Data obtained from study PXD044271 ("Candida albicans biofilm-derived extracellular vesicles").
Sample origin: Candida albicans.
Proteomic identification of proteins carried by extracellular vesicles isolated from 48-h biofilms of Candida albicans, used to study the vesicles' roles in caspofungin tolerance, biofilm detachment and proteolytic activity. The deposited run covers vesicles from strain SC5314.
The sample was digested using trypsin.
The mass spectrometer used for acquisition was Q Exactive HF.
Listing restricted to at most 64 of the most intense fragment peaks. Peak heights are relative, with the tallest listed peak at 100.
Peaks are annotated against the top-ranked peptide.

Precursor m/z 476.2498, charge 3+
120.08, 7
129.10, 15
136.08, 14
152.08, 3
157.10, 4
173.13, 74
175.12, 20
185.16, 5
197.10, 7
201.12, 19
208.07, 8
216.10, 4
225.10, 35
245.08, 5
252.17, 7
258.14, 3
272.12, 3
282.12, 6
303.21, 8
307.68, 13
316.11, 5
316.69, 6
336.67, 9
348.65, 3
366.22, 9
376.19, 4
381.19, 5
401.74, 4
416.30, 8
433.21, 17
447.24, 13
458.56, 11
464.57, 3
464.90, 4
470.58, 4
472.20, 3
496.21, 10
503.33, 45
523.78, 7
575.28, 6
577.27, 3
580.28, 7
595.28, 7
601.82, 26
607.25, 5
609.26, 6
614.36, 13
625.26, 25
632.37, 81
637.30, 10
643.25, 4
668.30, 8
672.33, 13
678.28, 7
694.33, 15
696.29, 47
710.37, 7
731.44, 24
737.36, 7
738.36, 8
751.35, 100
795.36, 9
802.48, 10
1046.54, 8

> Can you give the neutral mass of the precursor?
Take the m/z, subtract 1.00728, multiply what remains by 3, and you get 1425.728 Da.

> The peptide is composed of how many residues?
Length: 13 residues.

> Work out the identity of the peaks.
129.10 -> int GV-CO; 157.10 -> int GV; 173.13 -> int SL-CO; 175.12 -> y1; 197.10 -> a2; 201.12 -> int SL; 225.10 -> b2; 245.08 -> int DE; 252.17 -> y4++; 272.12 -> int GVD; 282.12 -> b3; 303.21 -> y2; 307.68 -> y5-H2O++; 316.11 -> int DEA; 316.69 -> y5++; 348.65 -> b7++; 366.22 -> y6++; 381.19 -> b4; 401.74 -> y7++; 416.30 -> y3; 447.24 -> y12+++; 470.58 -> p-NH3+++; 496.21 -> b5; 503.33 -> y4; 523.78 -> y9++; 601.82 -> y11++; 607.25 -> b6-H2O; 614.36 -> y5-H2O; 625.26 -> b6; 632.37 -> y5; 668.30 -> a7; 678.28 -> b7-H2O; 696.29 -> b7; 731.44 -> y6; 795.36 -> b8; 802.48 -> y7; 1046.54 -> y9

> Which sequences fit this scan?
SHGVDEAVESLKR
Estimated probability: 99%
Close rivals: none found